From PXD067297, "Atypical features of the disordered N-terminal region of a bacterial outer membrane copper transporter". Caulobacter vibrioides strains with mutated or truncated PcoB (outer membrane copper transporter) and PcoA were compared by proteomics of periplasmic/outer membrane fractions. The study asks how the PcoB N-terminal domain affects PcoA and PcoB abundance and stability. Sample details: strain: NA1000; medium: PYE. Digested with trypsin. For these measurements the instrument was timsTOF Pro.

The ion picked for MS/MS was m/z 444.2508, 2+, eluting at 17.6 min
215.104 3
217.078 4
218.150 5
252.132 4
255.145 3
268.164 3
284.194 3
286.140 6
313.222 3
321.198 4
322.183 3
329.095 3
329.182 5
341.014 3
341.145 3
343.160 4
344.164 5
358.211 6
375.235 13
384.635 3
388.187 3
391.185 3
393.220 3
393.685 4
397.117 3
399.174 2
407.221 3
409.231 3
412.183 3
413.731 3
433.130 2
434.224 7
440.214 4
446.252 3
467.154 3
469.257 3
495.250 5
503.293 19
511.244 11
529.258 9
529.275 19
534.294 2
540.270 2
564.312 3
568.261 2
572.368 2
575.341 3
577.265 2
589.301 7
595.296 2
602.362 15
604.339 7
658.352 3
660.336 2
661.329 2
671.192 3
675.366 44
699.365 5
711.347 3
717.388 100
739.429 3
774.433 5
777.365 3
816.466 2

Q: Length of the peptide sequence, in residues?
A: Length: 8 residues.

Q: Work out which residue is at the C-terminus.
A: Arginine, written R.

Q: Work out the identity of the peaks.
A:
375.235,y3 +VTR
503.293,y4 +Q
602.362,y5 +V
717.388,y6 +D
286.140,b3 +AVD
358.211,y3-NH3
215.104,int VD
329.182,int QVT
343.160,int DVQ

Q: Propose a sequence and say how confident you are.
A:
  AVDVQVTR, probability 99%

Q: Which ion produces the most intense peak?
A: Peak m/z 717.388 -> y6: the last 6 residues (DVQVTR), charge 1+.